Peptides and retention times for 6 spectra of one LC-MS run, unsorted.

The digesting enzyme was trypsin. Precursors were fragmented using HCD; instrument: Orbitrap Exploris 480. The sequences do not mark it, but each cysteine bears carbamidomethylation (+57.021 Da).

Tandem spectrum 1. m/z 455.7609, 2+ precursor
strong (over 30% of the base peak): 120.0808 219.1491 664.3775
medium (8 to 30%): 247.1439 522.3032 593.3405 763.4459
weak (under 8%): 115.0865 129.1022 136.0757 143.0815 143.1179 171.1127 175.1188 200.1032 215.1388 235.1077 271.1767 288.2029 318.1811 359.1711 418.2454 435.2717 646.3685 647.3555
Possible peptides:
* FVAASFIR	almost certain, 99%
Identified fragments: y1 (175.1188) | y2 (288.2029) | y3 (435.2717) | y4 (522.3032) | y5 (593.3405) | y6 (664.3775) | y7 (763.4459) | b2 (247.1439) | b3 (318.1811) | y2-NH3 (271.1767) | y3-NH3 (418.2454) | y6-H2O (646.3685) | y6-NH3 (647.3555) | a2 (219.1491) | internal-AA-CO (115.0865) | internal-AA (143.0815) | internal-VA-CO (143.1179) | internal-VA (171.1127) | internal-SF (235.1077) | F immonium (120.0808)
RT: 39.4 min

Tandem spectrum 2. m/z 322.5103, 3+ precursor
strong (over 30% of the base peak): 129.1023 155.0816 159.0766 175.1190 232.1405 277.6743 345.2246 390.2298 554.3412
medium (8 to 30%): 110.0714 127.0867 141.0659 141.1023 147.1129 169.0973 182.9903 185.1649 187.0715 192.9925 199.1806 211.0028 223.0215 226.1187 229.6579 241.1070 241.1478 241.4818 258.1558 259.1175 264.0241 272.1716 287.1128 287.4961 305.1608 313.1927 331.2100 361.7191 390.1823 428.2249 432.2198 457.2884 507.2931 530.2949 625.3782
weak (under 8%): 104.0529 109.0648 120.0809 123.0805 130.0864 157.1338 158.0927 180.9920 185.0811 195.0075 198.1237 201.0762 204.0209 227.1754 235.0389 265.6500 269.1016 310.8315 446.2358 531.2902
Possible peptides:
* DAGPAPGKPR	almost certain, 99%
Identified fragments: y1 (175.1190) | y2 (272.1716) | y4 (457.2884) | y5 (554.3412) | y5++ (277.6743) | y6 (625.3782) | y6++ (313.1927) | y7++ (361.7191) | y7+++ (241.4818) | y8++ (390.2298) | b2 (187.0715) | y1-NH3 (158.0927) | a2 (159.0766) | internal-AGP (226.1187)
RT: 6.3 min

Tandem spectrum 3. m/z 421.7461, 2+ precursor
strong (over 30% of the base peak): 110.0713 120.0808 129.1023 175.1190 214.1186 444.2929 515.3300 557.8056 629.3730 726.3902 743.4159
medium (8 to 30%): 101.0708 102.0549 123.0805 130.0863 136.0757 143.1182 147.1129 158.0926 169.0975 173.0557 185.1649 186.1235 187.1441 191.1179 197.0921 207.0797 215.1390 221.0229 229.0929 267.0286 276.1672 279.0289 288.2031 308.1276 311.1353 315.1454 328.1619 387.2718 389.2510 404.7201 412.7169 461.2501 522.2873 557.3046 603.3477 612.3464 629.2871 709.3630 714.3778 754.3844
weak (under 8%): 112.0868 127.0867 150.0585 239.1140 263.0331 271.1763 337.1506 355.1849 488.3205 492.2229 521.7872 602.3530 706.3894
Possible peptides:
* VNNAGVLR	almost certain, 99%
Identified fragments: y1 (175.1190) | y2 (288.2031) | y3 (387.2718) | y4 (444.2929) | y5 (515.3300) | y6 (629.3730) | y7 (743.4159) | b2 (214.1186) | b3 (328.1619) | y1-NH3 (158.0926) | y2-NH3 (271.1763) | y6-NH3 (612.3464) | y7-NH3 (726.3902) | b2-NH3 (197.0921) | b3-NH3 (311.1353) | a2 (186.1235) | internal-NN (229.0929) | R-NH3 immonium (112.0868)
RT: 13.8 min

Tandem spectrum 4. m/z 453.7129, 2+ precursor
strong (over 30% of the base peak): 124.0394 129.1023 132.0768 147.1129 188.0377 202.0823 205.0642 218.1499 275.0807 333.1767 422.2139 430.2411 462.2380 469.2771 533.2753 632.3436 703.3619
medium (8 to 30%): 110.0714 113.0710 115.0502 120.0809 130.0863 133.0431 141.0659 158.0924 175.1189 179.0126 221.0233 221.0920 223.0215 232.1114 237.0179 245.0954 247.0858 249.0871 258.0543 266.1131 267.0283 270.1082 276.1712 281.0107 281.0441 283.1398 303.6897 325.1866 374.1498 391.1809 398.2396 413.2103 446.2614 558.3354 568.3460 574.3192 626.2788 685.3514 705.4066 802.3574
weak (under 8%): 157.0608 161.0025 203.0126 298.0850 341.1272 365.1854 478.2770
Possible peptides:
* NCVAPM(+15.99)AK	almost certain, 99%
Identified fragments: y1 (147.1129) | y2 (218.1499) | y3 (365.1854) | y4 (462.2380) | y5 (533.2753) | y6 (632.3436) | b2 (275.0807) | b3 (374.1498) | y1-H2O (129.1023) | y1-NH3 (130.0863) | y4-CH4SO (398.2396) | y5-CH4SO (469.2771) | y6-CH4SO (568.3460) | b2-NH3 (258.0543) | a2 (247.0858) | C(cam) immonium (133.0431)
RT: 7.5 min

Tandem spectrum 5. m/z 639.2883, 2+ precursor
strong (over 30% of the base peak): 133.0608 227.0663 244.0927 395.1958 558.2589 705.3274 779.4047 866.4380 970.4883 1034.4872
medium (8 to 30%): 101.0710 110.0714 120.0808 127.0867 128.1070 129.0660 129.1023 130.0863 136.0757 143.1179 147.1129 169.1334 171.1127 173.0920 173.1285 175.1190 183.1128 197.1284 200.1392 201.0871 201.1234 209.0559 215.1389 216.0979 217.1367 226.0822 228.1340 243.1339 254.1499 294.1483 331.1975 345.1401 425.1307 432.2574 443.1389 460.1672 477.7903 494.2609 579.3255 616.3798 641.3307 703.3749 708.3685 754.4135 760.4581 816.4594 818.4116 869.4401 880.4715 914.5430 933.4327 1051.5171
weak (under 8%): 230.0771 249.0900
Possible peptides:
* DQTDLFYTM(+15.99)K	almost certain, 99%
Identified fragments: y1 (147.1129) | y2 (294.1483) | y3 (395.1958) | y4 (558.2589) | y5 (705.3274) | y6 (818.4116) | y7 (933.4327) | y8 (1034.4872) | b2 (244.0927) | b3 (345.1401) | b4 (460.1672) | y1-H2O (129.1023) | y1-NH3 (130.0863) | y3-CH4SO (331.1975) | y4-CH4SO (494.2609) | y5-CH4SO (641.3307) | y6-CH4SO (754.4135) | y7-CH4SO (869.4401) | y8-CH4SO (970.4883) | b2-H2O (226.0822) | b2-NH3 (227.0663) | b4-NH3 (443.1389) | a2 (216.0979) | Q immonium (101.0710) | F immonium (120.0808) | Y immonium (136.0757)
RT: 33.7 min

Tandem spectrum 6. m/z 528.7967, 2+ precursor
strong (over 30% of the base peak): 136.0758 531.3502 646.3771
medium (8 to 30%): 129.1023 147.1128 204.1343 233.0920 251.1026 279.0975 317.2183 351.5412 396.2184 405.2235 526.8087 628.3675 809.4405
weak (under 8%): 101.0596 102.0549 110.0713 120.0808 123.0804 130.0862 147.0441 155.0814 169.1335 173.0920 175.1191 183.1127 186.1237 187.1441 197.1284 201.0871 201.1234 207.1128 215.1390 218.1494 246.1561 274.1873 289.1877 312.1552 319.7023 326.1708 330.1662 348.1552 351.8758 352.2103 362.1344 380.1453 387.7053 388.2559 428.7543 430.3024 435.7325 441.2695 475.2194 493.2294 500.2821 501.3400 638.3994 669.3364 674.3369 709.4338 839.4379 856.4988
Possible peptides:
* AEFAHIVAAK	almost certain, 99%
Identified fragments: y1 (147.1128) | y2 (218.1494) | y3 (289.1877) | y4 (388.2559) | y5 (501.3400) | y6 (638.3994) | y6++ (319.7023) | y7 (709.4338) | y8 (856.4988) | y8++ (428.7543) | b2 (201.0871) | b3 (348.1552) | b6 (669.3364) | b8 (839.4379) | y1-H2O (129.1023) | y1-NH3 (130.0862) | y2-NH3 (201.1234) | b6-H2O++ (326.1708) | a2 (173.0920) | E immonium (102.0549) | H immonium (110.0713) | F immonium (120.0808)
RT: 24.3 min